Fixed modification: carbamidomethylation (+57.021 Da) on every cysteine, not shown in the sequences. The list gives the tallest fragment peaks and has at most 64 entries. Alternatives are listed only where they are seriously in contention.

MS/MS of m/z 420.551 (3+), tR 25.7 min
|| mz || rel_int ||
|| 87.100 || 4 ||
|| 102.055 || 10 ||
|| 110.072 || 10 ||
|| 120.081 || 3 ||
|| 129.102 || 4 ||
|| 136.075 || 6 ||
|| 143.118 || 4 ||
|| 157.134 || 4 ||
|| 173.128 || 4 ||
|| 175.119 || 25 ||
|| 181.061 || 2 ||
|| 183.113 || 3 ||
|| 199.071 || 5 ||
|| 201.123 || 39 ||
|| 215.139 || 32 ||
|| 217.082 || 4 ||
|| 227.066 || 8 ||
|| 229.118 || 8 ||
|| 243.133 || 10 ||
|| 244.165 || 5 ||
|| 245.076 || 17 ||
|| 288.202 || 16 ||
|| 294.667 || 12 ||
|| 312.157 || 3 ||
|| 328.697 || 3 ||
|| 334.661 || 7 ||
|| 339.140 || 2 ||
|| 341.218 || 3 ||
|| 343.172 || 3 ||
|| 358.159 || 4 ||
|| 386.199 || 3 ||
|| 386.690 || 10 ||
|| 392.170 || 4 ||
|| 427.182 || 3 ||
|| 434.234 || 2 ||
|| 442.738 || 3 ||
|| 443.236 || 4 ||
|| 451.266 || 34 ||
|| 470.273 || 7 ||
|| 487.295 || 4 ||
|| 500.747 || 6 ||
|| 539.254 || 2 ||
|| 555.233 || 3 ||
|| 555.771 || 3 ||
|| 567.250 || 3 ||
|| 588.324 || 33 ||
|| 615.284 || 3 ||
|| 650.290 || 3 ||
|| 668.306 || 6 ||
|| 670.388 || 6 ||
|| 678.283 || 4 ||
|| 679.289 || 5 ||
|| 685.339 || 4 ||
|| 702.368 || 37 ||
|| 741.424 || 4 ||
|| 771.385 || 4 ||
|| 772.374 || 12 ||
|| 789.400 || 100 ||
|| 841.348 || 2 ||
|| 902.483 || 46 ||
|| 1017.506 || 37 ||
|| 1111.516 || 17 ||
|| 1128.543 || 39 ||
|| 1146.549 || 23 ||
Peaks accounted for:
y1+ +R 175.119
y2+ +I 288.202
y3+ +Y 451.266
y4+ +H 588.324
y4++ 294.667
y5+ +N 702.368
y6+ +S 789.400
y7+ +L 902.483
y8+ +D 1017.506
y9+ +E 1146.549
b2+ +IE 243.133
b3+ +D 358.159
y3-NH3+ 434.234
y5-NH3+ 685.339
y5-NH3++ 343.172
y6-H2O+ 771.385
y6-NH3+ 772.374
y6-H2O++ 386.199
y6-NH3++ 386.690
y7-H2O++ 442.738
y7-NH3++ 443.236
y8-NH3++ 500.747
y9-H2O+ 1128.543
a2+ 215.139
internal LS-CO 173.128
internal LS-H2O 183.113
internal LS 201.123
internal ED-CO 217.082
internal ED-H2O 227.066
internal DL 229.118
internal ED 245.076
internal SNH 339.140
Imm-E 102.055
Imm-H 110.072
Imm-Y 136.075
Rank 1: IEDLSNHYIR
Estimated probability: 99%
Modified residues: none
Calculated mass: 1258.6306 Da
Cleavages seen: 9 of 9
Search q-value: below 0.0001
Source protein: Alanine--tRNA ligase (ALA1, A0A8S8ZG11)
Residues: 790-799
Species: Sordaria macrospora
Order not fixed by the main ion series: none

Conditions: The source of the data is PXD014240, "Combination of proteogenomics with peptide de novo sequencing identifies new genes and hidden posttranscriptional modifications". The biological material was derived from Sordaria macrospora. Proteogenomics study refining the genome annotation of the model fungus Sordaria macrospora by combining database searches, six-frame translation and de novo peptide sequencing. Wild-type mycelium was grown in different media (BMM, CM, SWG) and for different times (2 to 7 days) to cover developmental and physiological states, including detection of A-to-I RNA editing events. Digestion: trypsin.